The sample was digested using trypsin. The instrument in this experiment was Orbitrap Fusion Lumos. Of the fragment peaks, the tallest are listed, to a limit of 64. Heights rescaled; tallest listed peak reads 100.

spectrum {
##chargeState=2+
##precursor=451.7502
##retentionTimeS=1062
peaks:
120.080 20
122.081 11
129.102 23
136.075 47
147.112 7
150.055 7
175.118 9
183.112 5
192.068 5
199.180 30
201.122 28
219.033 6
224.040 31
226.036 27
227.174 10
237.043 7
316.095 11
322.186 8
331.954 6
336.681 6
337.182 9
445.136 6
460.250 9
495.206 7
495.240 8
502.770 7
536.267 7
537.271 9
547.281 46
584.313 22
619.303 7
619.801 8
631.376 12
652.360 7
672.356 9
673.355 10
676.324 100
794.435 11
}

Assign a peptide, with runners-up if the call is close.
LLESGVER
Posterior probability: 0.98

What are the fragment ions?
175.12 -> y1, 199.18 -> a2, 227.17 -> b2, 460.25 -> y4, 547.28 -> y5, 676.32 -> y6

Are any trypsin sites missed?
Zero.